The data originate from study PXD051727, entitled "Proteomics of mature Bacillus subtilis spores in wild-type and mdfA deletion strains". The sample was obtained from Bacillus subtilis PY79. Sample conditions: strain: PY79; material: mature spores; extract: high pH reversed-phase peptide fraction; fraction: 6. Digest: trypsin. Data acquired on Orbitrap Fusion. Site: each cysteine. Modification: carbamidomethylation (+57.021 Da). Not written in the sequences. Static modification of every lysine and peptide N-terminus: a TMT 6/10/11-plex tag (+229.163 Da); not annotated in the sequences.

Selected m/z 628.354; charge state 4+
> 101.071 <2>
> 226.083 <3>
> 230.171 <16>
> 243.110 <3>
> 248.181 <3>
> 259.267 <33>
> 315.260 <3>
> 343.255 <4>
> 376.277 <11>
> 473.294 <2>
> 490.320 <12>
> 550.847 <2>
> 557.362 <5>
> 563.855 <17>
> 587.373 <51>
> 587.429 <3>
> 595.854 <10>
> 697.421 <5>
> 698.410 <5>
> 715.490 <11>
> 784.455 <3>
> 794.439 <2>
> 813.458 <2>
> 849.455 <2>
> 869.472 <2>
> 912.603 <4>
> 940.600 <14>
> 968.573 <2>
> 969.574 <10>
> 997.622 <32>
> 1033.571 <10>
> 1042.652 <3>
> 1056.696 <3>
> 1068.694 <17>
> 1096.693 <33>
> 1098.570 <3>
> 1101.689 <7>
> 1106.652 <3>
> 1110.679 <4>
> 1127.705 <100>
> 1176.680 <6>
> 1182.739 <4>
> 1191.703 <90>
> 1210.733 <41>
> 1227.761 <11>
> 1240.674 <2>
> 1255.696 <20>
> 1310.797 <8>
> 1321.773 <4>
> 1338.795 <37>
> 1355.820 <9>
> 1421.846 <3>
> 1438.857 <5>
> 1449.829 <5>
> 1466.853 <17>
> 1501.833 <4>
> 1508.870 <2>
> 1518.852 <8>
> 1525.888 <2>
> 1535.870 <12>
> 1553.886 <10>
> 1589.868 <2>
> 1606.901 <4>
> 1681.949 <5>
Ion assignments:
376.277 → y1
490.320 → y2
587.373 → y3
587.429 → b1
715.490 → b2
940.600 → b4
997.622 → b5
1096.693 → b6
1210.733 → b7
1338.795 → b8
1466.853 → b9
1553.886 → b10
1681.949 → b12
473.294 → y2-NH3
697.421 → y4-H2O
698.410 → y4-NH3
869.472 → y6-NH3
1321.773 → b8-NH3
1449.829 → b9-NH3
1535.870 → b10-H2O
1606.901 → b11-H2O
912.603 → a4
1068.694 → a6
1182.739 → a7
1310.797 → a8
1438.857 → a9
1525.888 → a10
243.110 → int(NQ)
101.071 → imm. Q
230.171 → tag ion
Hits:
1. KQPQGVNQQSAGNQPNK - firm, 99%
Modifications: only the fixed ones
Monoisotopic mass: 2509.3970 Da
Cleavages seen: 13 of 16
Protein: Translation initiation factor IF-2 (infB, P17889)
Taxon: Bacillus subtilis
Peptide ends: one end was not made by the enzyme
Stretches of unproven order: P3-Q4, A11-G12, N13-Q14